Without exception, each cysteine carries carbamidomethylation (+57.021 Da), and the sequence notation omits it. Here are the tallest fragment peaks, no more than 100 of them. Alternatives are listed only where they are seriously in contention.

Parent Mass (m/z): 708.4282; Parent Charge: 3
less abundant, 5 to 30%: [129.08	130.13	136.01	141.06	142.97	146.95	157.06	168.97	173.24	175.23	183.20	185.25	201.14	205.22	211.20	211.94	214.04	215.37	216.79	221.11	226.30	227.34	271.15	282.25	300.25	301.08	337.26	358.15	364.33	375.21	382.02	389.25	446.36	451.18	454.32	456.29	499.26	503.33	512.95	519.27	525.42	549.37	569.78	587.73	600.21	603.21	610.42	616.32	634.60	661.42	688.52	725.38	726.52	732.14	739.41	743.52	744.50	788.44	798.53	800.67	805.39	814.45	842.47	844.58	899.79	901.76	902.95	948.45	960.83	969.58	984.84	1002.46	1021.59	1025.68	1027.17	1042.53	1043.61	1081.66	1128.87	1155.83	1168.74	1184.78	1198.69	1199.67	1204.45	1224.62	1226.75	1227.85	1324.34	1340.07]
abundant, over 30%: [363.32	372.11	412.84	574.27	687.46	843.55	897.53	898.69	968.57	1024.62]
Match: RFPQLTVLSIAPLLANTIR (prob. 99%)
Mods: none | Chemical formula: C98H167N27O25 | Precursor mass error: +0.1 ppm | Backbone bonds with an ion: 13 of 18 | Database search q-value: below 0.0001 | Source protein: Ribose-phosphate pyrophosphokinase (prs, I7FK71) | Protein positions: 292-310 | Species: Mycolicibacterium smegmatis | Order taken from the database: R1-P3, Q4-T6, T17-I18
Fragment matches: {"129.08": "a1", "175.23": "y1", "201.14": "b3^2+", "271.15": "y2-NH3", "389.25": "y3", "503.33": "y4", "574.27": "y5", "687.46": "y6", "688.52": "y6 isotope", "725.38": "b6-H2O", "726.52": "b6-H2O isotope", "743.52": "b6", "800.67": "y7", "842.47": "b7", "897.53": "y8", "901.76": "y17-H2O^2+", "968.57": "y9", "969.58": "y9 isotope", "1024.62": "b9-H2O", "1025.68": "b9-H2O isotope", "1042.53": "b9", "1081.66": "y10", "1155.83": "b10", "1168.74": "y11", "1226.75": "b11"}

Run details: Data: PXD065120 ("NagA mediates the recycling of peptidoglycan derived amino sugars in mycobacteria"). Organism of origin: Mycolicibacterium smegmatis. Experimental condition: material: whole cells; medium: Middlebrook 7H9; time: mid-exponential phase (OD600 0.8); genotype: wild type. The peptides result from digestion with trypsin. What were the spectra measured on? Orbitrap Fusion. Fragment m/z values are accurate only to about 0.5.